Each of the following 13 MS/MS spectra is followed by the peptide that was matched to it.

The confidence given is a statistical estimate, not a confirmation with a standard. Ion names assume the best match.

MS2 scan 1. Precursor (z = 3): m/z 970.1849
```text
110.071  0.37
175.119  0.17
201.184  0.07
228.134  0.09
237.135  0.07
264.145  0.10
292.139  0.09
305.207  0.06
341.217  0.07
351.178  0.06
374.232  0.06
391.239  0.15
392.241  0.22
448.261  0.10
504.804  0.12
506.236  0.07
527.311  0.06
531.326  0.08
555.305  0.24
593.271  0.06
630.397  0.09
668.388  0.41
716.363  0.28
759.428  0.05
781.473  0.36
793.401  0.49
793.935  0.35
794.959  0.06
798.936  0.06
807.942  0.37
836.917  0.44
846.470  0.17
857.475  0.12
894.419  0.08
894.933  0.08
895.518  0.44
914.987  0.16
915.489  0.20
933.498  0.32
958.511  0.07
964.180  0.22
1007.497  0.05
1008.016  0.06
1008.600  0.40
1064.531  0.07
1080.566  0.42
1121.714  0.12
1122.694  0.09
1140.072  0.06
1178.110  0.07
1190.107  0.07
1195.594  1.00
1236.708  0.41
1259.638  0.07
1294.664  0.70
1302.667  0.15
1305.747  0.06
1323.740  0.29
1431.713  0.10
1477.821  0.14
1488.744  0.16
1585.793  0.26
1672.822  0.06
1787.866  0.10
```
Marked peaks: y1+ = 175.119, y5+ = 531.326, y6+ = 630.397, y7+ = 759.428, y8+ = 846.470, y9+ = 933.498, y10+ = 1080.566, y11+ = 1195.594, y12+ = 1294.664, y13+ = 1431.713, y13++ = 716.363, y14+ = 1488.744, y15+ = 1585.793, y15++ = 793.401, y16+ = 1672.822, y16++ = 836.917, y17+ = 1787.866, y17++ = 894.419, y19++ = 1007.497, y20++ = 1064.531, b1+ = 392.241, b2+ = 555.305, b3+ = 668.388, b4+ = 781.473, b5+ = 895.518, b6+ = 1008.600, b8+ = 1236.708, b9+ = 1323.740, b11+ = 1477.821, b12++ = 807.942, b13++ = 857.475, b14++ = 914.987, b18++ = 1140.072, y9-H2O+ = 915.489, b9-H2O+ = 1305.747, b12-H2O++ = 798.936, b22-NH3++ = 1302.667, a2+ = 527.311, prec-H2O+++ = 964.180, internal IN = 228.134, internal HV = 237.135, internal PGH = 292.139, internal LIN = 341.217, internal PGHVD = 506.236, imm(H) = 110.071
Rank 1: [iTRAQ8plex]-SYLINLIDSPGHVDFSSEVTAALR
ID confidence: firm
Other possibilities: none found
Molecular formula: C123[13C]7H206N33[15N]O41
Precursor neutral mass: 2907.533 Da

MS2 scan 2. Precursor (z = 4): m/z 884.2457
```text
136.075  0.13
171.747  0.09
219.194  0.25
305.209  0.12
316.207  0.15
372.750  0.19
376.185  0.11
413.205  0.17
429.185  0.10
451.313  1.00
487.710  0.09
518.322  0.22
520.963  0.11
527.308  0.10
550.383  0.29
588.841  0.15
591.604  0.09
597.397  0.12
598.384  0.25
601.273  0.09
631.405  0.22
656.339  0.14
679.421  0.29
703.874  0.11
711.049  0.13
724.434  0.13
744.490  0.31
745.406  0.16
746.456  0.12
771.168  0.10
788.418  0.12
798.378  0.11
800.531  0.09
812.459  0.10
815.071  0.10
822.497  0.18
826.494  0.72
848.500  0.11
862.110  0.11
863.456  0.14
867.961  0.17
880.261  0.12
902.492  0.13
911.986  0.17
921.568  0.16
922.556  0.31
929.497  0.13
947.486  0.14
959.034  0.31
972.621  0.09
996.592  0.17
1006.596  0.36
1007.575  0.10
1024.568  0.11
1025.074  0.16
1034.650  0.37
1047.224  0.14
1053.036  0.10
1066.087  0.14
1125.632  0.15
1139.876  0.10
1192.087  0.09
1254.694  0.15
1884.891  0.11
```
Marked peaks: y1+ = 451.313, y2+ = 550.383, y3+ = 679.421, y4+ = 826.494, y6+ = 996.592, y7+ = 1125.632, y8+ = 1254.694, b2+ = 518.322, b3+ = 631.405, b4+ = 744.490, b6+ = 1006.596, y5-H2O+ = 921.568, y5-NH3+ = 922.556, internal IFD = 376.185, tag ion = 305.209
Rank 1: [iTRAQ8plex]-NVLIFDLGGGTFDVSLLTIEEGIFEVK[iTRAQ8plex]
ID confidence: good
Other possibilities: none found
Molecular formula: C150[13C]14H261N35[15N]2O48
Precursor neutral mass: 3532.954 Da

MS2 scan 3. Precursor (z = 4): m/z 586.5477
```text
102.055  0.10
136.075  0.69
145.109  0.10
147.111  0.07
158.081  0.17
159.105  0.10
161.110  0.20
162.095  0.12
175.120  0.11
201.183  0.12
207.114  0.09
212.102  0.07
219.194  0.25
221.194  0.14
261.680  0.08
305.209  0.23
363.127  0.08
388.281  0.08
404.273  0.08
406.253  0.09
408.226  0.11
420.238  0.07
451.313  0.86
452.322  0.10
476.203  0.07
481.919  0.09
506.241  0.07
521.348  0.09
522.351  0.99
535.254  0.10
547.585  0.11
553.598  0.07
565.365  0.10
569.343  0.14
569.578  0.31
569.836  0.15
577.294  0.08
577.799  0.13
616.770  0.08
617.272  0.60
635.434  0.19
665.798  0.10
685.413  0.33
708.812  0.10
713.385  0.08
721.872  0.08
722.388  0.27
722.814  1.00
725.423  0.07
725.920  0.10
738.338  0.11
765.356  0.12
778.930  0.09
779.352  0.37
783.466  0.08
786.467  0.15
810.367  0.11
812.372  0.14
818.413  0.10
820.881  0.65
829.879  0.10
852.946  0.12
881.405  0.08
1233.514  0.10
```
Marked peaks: y1+ = 451.313, y2+ = 522.351, y2++ = 261.680, y3+ = 685.413, y4+ = 786.467, b1+ = 420.238, b2+ = 535.254, b9+ = 1233.514, b9++ = 617.272, b10++ = 665.798, b11++ = 722.814, b12++ = 779.352, b13++ = 829.879, b13-H2O++ = 820.881, internal PN = 212.102, imm(Y) = 136.075, tag ion = 305.209
Rank 1: [iTRAQ8plex]-DDFNGGHADPNLTYAK[iTRAQ8plex]
ID confidence: firm
Other possibilities: none found
Molecular formula: C89[13C]14H155N27[15N]2O33
Precursor neutral mass: 2342.162 Da

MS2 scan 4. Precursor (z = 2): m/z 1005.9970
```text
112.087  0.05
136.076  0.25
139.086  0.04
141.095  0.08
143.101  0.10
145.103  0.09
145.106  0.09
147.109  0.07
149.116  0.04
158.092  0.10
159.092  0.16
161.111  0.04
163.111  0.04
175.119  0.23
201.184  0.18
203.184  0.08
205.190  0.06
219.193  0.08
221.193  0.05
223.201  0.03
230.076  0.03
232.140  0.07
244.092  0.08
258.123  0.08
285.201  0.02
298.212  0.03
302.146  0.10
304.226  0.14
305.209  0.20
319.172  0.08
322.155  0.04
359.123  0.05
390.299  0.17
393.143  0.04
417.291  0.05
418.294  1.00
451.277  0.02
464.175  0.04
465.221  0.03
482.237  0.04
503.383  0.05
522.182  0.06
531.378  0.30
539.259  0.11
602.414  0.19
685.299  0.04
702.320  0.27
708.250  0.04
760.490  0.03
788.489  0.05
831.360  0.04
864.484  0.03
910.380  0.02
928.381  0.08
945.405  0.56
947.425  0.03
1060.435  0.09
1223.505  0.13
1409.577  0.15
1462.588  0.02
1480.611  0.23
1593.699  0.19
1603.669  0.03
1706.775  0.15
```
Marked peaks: y1+ = 175.119, y2+ = 232.140, y3+ = 319.172, y4+ = 482.237, y5+ = 539.259, y6+ = 702.320, y7+ = 831.360, y8+ = 945.405, y9+ = 1060.435, y10+ = 1223.505, y11+ = 1409.577, y12+ = 1480.611, y13+ = 1593.699, b1+ = 418.294, b2+ = 531.378, b3+ = 602.414, b4+ = 788.489, y1-NH3+ = 158.092, y3-NH3+ = 302.146, y6-NH3+ = 685.299, y8-NH3+ = 928.381, y12-H2O+ = 1462.588, a1+ = 390.299, a2+ = 503.383, internal DN = 230.076, internal NE = 244.092, internal AW = 258.123, internal YDN = 393.143, internal NEYG = 464.175, internal YDNE = 522.182, imm(R-NH3) = 112.087, imm(Y) = 136.076, imm(W) = 159.092
Rank 1: [iTRAQ8plex]-LIAWYDNEYGYSGR
ID confidence: firm
Other possibilities: none found
Molecular formula: C86[13C]7H131N22[15N]O27
Precursor neutral mass: 2009.979 Da

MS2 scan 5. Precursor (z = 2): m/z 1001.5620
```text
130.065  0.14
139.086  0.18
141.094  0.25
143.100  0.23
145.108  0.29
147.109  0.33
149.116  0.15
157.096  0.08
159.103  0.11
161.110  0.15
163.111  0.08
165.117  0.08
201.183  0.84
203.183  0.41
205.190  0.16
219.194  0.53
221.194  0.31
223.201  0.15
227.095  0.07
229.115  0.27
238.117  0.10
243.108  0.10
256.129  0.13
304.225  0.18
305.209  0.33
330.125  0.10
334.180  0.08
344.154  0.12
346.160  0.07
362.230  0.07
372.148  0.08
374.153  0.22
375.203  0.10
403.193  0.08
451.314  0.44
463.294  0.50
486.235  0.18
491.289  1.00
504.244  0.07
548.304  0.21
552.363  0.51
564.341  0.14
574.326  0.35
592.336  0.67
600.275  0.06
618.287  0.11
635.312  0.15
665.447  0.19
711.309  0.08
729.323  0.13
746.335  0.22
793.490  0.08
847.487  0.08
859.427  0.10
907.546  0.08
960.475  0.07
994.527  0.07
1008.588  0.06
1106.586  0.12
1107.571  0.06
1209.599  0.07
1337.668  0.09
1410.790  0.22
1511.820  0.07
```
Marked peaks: y1+ = 451.314, y2+ = 552.363, y3+ = 665.447, y4+ = 793.490, y5+ = 907.546, y6+ = 1008.588, y10+ = 1410.790, y11+ = 1511.820, b1+ = 491.289, b2+ = 592.336, b6+ = 994.527, b8+ = 1209.599, b9+ = 1337.668, b2-H2O+ = 574.326, a1+ = 463.294, a2+ = 564.341, internal TPG-H2O = 238.117, internal TPG = 256.129, internal TNQ = 344.154, internal PGTF = 403.193, internal PGTFT = 504.244, internal PGTFTN = 618.287, tag ion = 305.209
Rank 1: [iTRAQ8plex]-WTPGTFTNQITK[iTRAQ8plex]
ID confidence: firm
Other possibilities: none found
Molecular formula: C78[13C]14H144N22[15N]2O25
Precursor neutral mass: 2001.109 Da

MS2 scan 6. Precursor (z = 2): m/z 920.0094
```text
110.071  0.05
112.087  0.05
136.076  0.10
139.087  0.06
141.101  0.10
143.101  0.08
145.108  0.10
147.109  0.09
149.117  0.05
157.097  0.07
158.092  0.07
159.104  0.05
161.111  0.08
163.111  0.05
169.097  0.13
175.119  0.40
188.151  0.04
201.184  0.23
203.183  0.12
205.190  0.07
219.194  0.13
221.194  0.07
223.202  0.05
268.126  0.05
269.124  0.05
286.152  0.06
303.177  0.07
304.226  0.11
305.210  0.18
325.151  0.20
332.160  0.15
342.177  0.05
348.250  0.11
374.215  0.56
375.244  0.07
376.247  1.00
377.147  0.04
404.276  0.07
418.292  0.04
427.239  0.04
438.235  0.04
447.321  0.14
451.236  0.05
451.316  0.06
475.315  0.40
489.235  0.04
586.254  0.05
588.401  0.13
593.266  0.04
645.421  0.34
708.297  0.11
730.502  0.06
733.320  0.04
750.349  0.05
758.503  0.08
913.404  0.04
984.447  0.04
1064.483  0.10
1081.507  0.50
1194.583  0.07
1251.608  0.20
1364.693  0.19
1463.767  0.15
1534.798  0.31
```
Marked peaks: y1+ = 175.119, y2+ = 303.177, y3+ = 374.215, y4+ = 489.235, y6+ = 750.349, y7+ = 913.404, y8+ = 984.447, y9+ = 1081.507, y10+ = 1194.583, y11+ = 1251.608, y12+ = 1364.693, y13+ = 1463.767, b1+ = 376.247, b2+ = 475.315, b3+ = 588.401, b4+ = 645.421, b5+ = 758.503, y1-NH3+ = 158.092, y2-NH3+ = 286.152, y5-NH3+ = 586.254, y6-NH3+ = 733.320, y9-NH3+ = 1064.483, a1+ = 348.250, a2+ = 447.321, internal PA-CO = 141.101, internal PA = 169.097, internal PAY = 332.160, internal FND = 377.147, internal PAYFN = 593.266, internal PAYFND = 708.297, imm(R-NH3) = 112.087, imm(Y) = 136.076, tag ion = 305.210
Rank 1: [iTRAQ8plex]-AVLGIPAYFNDAQR
ID confidence: firm
Other possibilities: none found
Molecular formula: C77[13C]7H131N22[15N]O23
Precursor neutral mass: 1838.004 Da

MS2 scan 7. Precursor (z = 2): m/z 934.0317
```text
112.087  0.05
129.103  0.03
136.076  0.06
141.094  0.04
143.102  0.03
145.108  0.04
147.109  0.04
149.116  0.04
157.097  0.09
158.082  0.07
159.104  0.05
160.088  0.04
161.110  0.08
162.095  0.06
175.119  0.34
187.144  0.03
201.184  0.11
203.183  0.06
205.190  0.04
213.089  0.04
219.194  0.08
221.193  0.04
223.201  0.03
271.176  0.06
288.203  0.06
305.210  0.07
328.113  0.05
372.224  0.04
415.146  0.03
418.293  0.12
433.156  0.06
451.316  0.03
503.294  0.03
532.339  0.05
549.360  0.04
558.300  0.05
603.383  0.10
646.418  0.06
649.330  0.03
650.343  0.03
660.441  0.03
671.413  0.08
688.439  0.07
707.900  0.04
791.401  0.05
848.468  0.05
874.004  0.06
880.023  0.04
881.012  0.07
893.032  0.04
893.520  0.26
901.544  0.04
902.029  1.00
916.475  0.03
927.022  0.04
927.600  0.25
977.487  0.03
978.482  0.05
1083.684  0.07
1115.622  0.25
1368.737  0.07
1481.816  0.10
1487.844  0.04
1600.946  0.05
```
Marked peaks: y1+ = 175.119, y2+ = 288.203, y5+ = 503.294, b1+ = 418.293, b2+ = 532.339, b3+ = 688.439, y2-NH3+ = 271.176, y3-NH3+ = 372.224, y6-NH3+ = 649.330, y8-CH4SO+ = 848.468, y11-CH4SO+ = 1115.622, b3-NH3+ = 671.413, a3+ = 660.441, prec-CH4SO++ = 902.029, imm(R-NH3) = 112.087, imm(Y) = 136.076, tag ion = 305.210
Rank 1: [iTRAQ8plex]-LNRPGIM[Oxidation]VYGGTIR
ID confidence: good
Other possibilities: none found
Molecular formula: C75[13C]7H139N24[15N]O22S
Precursor neutral mass: 1866.049 Da

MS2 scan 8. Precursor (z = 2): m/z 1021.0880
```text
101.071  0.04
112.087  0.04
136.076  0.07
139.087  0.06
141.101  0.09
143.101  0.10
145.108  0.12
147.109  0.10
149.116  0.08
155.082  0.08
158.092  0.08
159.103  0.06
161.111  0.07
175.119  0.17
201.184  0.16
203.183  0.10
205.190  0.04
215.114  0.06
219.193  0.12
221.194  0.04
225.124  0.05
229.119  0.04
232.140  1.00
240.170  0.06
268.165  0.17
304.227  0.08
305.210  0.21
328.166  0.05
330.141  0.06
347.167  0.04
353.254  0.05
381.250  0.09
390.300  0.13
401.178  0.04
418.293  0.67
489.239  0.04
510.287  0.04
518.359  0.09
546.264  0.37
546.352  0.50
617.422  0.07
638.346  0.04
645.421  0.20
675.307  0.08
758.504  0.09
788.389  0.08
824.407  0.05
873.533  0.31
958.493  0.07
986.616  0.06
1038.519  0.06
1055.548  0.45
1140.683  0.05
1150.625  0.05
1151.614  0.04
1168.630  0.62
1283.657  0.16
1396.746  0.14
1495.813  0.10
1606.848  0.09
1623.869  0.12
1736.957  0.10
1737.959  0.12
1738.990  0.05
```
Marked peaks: y1+ = 175.119, y2+ = 232.140, y3+ = 347.167, y5+ = 489.239, y6+ = 546.264, y7+ = 675.307, y8+ = 788.389, y10+ = 958.493, y11+ = 1055.548, y12+ = 1168.630, y13+ = 1283.657, y14+ = 1396.746, y15+ = 1495.813, y16+ = 1623.869, b1+ = 418.293, b2+ = 546.352, b3+ = 645.421, b4+ = 758.504, b5+ = 873.533, b6+ = 986.616, b8+ = 1140.683, y1-NH3+ = 158.092, y2-NH3+ = 215.114, y3-NH3+ = 330.141, y4-NH3+ = 401.178, y11-NH3+ = 1038.519, y12-H2O+ = 1150.625, y12-NH3+ = 1151.614, y16-NH3+ = 1606.848, a1+ = 390.300, a2+ = 518.359, a3+ = 617.422, internal PG = 155.082, internal LD = 229.119, internal LPG = 268.165, internal LPGI = 381.250, imm(Q) = 101.071, imm(R-NH3) = 112.087, tag ion = 305.210
Rank 1: [iTRAQ8plex]-IQVLDLPGIIEGAADGR
ID confidence: firm
Other possibilities: none found
Molecular formula: C83[13C]7H153N24[15N]O28
Precursor neutral mass: 2040.161 Da

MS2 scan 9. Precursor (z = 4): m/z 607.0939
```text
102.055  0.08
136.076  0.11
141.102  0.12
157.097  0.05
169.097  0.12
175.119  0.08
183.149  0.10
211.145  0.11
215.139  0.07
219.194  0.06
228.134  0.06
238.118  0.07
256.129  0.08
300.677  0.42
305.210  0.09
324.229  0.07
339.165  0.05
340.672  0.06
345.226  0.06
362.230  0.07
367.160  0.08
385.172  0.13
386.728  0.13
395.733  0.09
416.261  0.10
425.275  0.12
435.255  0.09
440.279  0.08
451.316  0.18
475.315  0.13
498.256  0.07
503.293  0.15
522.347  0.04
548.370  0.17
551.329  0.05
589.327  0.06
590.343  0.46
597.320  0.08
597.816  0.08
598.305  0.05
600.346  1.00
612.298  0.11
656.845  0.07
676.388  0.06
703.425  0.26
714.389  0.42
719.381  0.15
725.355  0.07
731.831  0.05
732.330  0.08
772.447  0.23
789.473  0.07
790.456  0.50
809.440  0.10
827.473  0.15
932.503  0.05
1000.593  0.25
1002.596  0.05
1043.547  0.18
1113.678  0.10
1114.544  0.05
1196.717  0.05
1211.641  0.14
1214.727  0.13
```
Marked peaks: y1+ = 175.119, y3+ = 345.226, y4+ = 416.261, y5+ = 503.293, y6+ = 600.346, y6++ = 300.677, y7+ = 714.389, y8+ = 827.473, y10+ = 1043.547, y12+ = 1211.641, y13++ = 656.845, b1+ = 362.230, b2+ = 475.315, b3+ = 590.343, b4+ = 703.425, b5+ = 790.456, b7+ = 1000.593, b8+ = 1113.678, b9+ = 1214.727, y12-H2O++ = 597.320, y12-NH3++ = 597.816, y16-H2O++ = 809.440, b5-H2O+ = 772.447, b9-H2O+ = 1196.717, internal PA-CO = 141.102, internal PA = 169.097, internal PL-CO = 183.149, internal PL = 211.145, internal LT = 215.139, internal LN = 228.134, internal PAS-H2O = 238.118, internal PAS = 256.129, internal PLL = 324.229, internal PASE = 385.172, internal PLLT = 425.275, internal PASEL = 498.256, internal PASELN = 612.298, imm(E) = 102.055, tag ion = 305.210
Rank 1: [iTRAQ8plex]-GLDLSPLLTPASELNPSAGIR
ID confidence: firm
Other possibilities: none found
Molecular formula: C100[13C]7H181N28[15N]O34
Precursor neutral mass: 2424.346 Da

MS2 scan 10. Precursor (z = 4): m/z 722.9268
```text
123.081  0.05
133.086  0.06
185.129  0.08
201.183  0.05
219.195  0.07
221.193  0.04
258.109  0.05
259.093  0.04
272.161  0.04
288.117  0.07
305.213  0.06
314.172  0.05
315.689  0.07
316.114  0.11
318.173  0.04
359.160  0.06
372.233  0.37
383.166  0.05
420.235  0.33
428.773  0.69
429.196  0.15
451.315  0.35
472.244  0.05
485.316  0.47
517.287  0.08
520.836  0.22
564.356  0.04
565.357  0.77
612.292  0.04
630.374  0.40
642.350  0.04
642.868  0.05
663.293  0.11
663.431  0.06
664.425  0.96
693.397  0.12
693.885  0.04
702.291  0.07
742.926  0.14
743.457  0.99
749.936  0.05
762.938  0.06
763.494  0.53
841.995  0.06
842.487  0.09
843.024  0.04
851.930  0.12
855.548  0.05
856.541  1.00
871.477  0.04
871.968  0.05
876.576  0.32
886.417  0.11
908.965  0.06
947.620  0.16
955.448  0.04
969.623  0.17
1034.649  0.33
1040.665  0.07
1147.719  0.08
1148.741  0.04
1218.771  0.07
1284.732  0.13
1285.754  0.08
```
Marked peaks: y1+ = 451.315, y2+ = 565.357, y3+ = 664.425, y4+ = 763.494, y5+ = 876.576, y6+ = 947.620, y7+ = 1034.649, y8+ = 1147.719, y9+ = 1218.771, b1+ = 420.235, b2+ = 517.287, b3+ = 630.374, b4+ = 743.457, b5+ = 856.541, b6+ = 969.623, b7+ = 1040.665, b9+ = 1284.732, internal IA = 185.129, internal GEA = 258.109, internal ALS = 272.161, internal TGE = 288.117, internal IAE = 314.172, internal AED = 316.114, internal IAED = 429.196, tag ion = 305.213
Rank 1: [iTRAQ8plex]-DPLLIIAEDVTGEALSALVVNK[iTRAQ8plex]
ID confidence: firm
Other possibilities: none found
Molecular formula: C116[13C]14H222N30[15N]2O40
Precursor neutral mass: 2887.678 Da

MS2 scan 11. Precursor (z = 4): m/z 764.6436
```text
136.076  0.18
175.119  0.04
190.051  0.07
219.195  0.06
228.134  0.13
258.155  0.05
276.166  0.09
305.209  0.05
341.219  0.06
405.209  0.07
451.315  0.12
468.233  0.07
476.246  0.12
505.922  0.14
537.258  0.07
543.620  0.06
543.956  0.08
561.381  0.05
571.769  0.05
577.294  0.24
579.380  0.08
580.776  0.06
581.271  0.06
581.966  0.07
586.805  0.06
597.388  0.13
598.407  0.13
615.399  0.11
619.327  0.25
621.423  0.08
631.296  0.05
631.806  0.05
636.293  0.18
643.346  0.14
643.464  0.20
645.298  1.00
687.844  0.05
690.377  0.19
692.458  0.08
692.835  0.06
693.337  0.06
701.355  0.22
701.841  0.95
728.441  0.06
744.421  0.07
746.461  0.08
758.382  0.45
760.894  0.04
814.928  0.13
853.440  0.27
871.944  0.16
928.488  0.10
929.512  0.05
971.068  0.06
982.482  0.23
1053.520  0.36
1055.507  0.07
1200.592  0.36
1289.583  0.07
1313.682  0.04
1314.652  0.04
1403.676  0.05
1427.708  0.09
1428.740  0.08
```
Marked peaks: y1+ = 175.119, y2+ = 276.166, y3+ = 405.209, y4+ = 476.246, y5+ = 577.294, y6+ = 690.377, y7+ = 853.440, y8+ = 982.482, y9+ = 1053.520, y10+ = 1200.592, y11+ = 1313.682, y12+ = 1427.708, b7++ = 537.258, b8++ = 580.776, b9+ = 1289.583, b9++ = 645.298, b10++ = 701.841, b11++ = 758.382, b12++ = 814.928, b13++ = 871.944, b14++ = 928.488, y2-H2O+ = 258.155, b7-H2O+ = 1055.507, b8-H2O++ = 571.769, b9-H2O++ = 636.293, b10-H2O++ = 692.835, internal LN = 228.134, internal LLN = 341.219, imm(Y) = 136.076, b10-H2O++ 13C = 693.337
Rank 1: [iTRAQ8plex]-HVNTDSDSELLLNLFAEYLTAETR
ID confidence: firm
Other possibilities: none found
Molecular formula: C127[13C]7H211N34[15N]O46
Precursor neutral mass: 3054.545 Da

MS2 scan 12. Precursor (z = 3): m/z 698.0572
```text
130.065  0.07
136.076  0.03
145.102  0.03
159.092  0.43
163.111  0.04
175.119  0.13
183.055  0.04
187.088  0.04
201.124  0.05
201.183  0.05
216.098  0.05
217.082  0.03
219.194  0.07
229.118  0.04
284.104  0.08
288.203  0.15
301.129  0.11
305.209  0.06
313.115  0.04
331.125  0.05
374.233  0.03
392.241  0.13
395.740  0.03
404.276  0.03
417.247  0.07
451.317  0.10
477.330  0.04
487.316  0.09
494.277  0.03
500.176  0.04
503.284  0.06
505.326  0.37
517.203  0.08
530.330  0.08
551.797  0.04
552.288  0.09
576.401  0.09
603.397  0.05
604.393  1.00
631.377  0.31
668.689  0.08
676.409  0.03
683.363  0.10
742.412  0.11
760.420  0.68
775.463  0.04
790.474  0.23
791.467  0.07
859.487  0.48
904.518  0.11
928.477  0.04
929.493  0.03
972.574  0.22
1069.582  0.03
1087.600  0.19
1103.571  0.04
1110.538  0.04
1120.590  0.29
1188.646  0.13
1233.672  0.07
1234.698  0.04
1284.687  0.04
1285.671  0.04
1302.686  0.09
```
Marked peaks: y1+ = 175.119, y2+ = 288.203, y3+ = 417.247, y4+ = 530.330, y5+ = 631.377, y6+ = 760.420, y7+ = 859.487, y8+ = 972.574, y9+ = 1087.600, y10+ = 1188.646, y11+ = 1302.686, b1+ = 392.241, b2+ = 505.326, b3+ = 604.393, b4+ = 790.474, b5+ = 904.518, b7+ = 1120.590, b8+ = 1233.672, y6-H2O+ = 742.412, y9-H2O+ = 1069.582, y11-H2O+ = 1284.687, y11-NH3+ = 1285.671, b2-H2O+ = 487.316, b7-NH3+ = 1103.571, a2+ = 477.330, a3+ = 576.401, internal DL-CO = 201.124, internal NT = 216.098, internal TD = 217.082, internal DL = 229.118, internal WN = 301.129, internal NTD-H2O = 313.115, internal NTD = 331.125, internal WNTD = 517.203, imm(W) = 159.092
Rank 1: [iTRAQ8plex]-SLVWNTDLVETLELR
ID confidence: firm
Other possibilities: none found
Molecular formula: C87[13C]7H154N23[15N]O29
Precursor neutral mass: 2091.150 Da

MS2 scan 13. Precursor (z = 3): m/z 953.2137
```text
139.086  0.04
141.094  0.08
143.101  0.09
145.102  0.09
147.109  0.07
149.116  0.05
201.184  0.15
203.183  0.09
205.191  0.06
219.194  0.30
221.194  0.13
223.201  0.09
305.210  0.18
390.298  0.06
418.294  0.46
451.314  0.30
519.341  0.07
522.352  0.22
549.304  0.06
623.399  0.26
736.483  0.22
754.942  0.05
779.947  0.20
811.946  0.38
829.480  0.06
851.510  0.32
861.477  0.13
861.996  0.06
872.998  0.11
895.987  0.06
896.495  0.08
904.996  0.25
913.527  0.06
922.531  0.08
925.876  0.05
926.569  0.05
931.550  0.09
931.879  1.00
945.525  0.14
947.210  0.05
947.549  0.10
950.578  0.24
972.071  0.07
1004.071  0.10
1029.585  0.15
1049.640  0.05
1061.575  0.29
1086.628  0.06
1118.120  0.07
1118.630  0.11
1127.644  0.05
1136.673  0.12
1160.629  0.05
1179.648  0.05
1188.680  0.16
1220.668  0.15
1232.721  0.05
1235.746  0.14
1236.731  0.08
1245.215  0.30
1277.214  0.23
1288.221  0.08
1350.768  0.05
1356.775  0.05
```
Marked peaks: y1+ = 451.314, y2+ = 522.352, y3+ = 623.399, y4+ = 736.483, y5+ = 851.510, y6+ = 950.578, y7+ = 1049.640, y8+ = 1136.673, y9+ = 1235.746, y10+ = 1350.768, y20++ = 1220.668, b1+ = 418.294, b2+ = 519.341, b7++ = 549.304, b12++ = 811.946, b13++ = 861.477, b14++ = 904.996, b17++ = 1061.575, b18++ = 1118.120, b8-NH3+ = 1179.648, b14-H2O++ = 895.987, b15-H2O++ = 945.525, a1+ = 390.298, prec-CH4SO+++ = 931.879, prec-H2O+++ = 947.210, tag ion = 305.210, b14-H2O++ 13C = 896.495, prec-H2O+++ 13C = 947.549, b18++ 13C = 1118.630
Rank 1: [iTRAQ8plex]-ITGM[Oxidation]AFRVPTIDVSVVDLTAK[iTRAQ8plex]
ID confidence: firm
Other possibilities: none found
Molecular formula: C114[13C]14H217N31[15N]2O37S
Precursor neutral mass: 2856.619 Da

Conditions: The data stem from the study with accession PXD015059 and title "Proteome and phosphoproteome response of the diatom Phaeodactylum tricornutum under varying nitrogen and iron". organism=Phaeodactylum tricornutum. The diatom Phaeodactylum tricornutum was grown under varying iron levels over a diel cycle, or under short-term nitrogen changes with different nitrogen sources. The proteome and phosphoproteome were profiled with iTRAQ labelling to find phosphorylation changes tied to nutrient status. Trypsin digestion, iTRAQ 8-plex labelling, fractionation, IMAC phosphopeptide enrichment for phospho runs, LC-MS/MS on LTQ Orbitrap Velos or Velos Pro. Digested with trypsin. Which instrument? LTQ Orbitrap Velos.